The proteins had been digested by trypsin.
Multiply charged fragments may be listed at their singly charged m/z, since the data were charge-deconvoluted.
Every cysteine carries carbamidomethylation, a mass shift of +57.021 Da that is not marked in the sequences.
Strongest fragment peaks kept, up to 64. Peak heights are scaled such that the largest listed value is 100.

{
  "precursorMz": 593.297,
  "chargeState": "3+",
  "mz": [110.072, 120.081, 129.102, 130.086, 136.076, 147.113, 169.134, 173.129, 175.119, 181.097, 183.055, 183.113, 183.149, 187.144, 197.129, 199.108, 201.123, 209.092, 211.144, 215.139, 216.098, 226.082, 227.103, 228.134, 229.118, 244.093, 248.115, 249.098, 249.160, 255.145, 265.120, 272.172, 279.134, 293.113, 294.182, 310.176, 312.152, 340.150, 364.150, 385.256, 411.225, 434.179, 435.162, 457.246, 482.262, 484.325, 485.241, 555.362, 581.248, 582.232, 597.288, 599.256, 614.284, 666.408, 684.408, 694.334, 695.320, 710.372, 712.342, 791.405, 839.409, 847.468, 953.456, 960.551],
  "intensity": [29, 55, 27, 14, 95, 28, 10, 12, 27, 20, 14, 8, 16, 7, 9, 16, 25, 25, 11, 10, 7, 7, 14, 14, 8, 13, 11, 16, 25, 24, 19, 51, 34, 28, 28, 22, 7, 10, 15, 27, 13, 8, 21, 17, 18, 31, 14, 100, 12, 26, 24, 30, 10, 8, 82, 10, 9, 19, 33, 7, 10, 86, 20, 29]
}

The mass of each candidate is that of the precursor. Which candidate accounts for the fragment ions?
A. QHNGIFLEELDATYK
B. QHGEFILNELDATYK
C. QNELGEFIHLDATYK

Option B. Matching b and y ions: 7 for A, 10 for B and 7 for C.

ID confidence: 0.99
Assigned peaks: y1 +K = 147.113, y2 +Y = 310.176, y3 +T = 411.225, y4 +A = 482.262, y5 +D = 597.288, y6 +L = 710.372, y7 +E = 839.409, y8 +N = 953.456, b5 = 599.256, b6 +I = 712.342, y1-H2O = 129.102, y1-NH3 = 130.086, b2-H2O = 248.115, b2-NH3 = 249.098, b4-H2O = 434.179, b4-NH3 = 435.162, b5-H2O = 581.248, b5-NH3 = 582.232, b6-H2O = 694.334, b6-NH3 = 695.320, imm. H = 110.072, imm. F = 120.081, imm. Y = 136.076